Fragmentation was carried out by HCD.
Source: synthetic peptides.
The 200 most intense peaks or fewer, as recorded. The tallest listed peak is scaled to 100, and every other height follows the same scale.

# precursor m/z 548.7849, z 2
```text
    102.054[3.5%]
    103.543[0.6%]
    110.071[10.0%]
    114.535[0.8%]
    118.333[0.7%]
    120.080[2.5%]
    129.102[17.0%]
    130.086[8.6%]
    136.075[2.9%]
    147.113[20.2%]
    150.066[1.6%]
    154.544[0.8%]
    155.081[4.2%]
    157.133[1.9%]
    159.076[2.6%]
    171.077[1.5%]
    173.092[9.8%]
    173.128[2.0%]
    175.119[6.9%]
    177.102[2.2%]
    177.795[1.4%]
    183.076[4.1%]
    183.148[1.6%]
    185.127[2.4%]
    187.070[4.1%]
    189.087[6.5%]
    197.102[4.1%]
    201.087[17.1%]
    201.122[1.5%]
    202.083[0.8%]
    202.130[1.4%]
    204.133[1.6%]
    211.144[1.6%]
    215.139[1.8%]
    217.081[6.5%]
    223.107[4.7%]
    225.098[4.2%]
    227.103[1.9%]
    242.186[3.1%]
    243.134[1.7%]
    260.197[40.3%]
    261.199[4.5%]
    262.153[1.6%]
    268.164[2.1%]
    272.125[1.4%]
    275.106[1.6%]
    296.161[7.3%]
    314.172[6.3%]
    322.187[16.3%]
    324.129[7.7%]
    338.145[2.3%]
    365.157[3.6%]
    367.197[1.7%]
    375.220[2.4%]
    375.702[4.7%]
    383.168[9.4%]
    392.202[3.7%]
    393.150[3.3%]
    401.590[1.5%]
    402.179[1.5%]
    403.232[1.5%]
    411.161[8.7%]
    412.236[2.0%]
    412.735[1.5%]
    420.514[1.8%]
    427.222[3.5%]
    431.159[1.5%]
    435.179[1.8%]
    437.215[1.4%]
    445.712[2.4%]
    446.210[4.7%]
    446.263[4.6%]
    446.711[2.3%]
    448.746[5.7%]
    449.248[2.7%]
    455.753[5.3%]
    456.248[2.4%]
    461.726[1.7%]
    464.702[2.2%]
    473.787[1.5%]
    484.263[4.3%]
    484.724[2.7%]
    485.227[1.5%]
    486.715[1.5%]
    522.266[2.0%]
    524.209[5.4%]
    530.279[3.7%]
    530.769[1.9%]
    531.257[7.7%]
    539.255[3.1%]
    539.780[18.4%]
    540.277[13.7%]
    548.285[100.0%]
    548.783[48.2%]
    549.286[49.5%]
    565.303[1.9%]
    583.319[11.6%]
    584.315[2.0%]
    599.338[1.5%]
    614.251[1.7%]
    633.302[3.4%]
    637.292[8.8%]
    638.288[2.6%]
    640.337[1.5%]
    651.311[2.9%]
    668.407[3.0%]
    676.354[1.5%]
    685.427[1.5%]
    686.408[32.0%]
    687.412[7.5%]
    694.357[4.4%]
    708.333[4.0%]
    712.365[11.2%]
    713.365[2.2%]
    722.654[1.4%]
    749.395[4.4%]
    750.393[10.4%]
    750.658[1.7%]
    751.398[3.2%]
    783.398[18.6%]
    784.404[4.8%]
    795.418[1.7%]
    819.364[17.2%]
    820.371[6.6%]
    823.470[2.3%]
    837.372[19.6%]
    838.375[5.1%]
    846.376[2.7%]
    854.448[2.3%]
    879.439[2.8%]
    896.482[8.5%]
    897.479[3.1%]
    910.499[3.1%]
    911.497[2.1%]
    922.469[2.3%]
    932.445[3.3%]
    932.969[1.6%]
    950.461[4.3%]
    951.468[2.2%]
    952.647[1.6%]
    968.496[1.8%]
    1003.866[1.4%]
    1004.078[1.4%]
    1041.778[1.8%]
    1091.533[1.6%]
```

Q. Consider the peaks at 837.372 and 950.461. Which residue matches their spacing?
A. The step is 113.089; leucine or isoleucine (L/I) has residue mass 113.084 and matches it.

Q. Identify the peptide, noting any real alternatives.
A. EALAEHADLK (0.99)

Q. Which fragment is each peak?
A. prec(2+) iso1 = 549.286 | prec(2+) = 548.783 | y2 = 260.197 | y1 = 147.113 | b8 = 837.372 | y7 = 783.398 | prec-H2O(2+) = 539.780 | b8-H2O = 819.364 | b2 = 201.087 | y1-H2O = 129.102 | prec-H2O(2+) iso1 = 540.277 | y5 = 583.319 | y6 = 712.365 | imm(H) = 110.071 | a2 = 173.092 | y1-NH3 = 130.086 | y8 = 896.482 | internal-HAD = 324.129 | b3-H2O = 296.161 | b8-H2O iso1 = 820.371 | b3 = 314.172 | y8(2+) = 448.746 | b8 iso1 = 838.375 | y7 iso1 = 784.404 | y4 = 446.263 | y2 iso1 = 261.199 | y6-H2O = 694.357 | y9(2+) = 484.263 | b9 = 950.461 | internal-AD = 187.070 | b2-H2O = 183.076 | y7(2+) = 392.202 | a1 = 102.054 | b6-H2O = 633.302 | b9-H2O = 932.445 | y2-H2O = 242.186 | y8 iso1 = 897.479 | b6 = 651.311 | y8(2+) iso1 = 449.248 | internal-AD-CO = 159.076 | y3 = 375.220 | internal-AL = 185.127 | internal-AEH = 338.145 | y6 iso1 = 713.365 | b9 iso1 = 951.468 | y5-H2O = 565.303 | internal-AL-CO = 157.133 | b4-H2O = 367.197 | internal-HADL = 437.215

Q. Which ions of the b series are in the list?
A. b2, b3, b6, b8 and b9.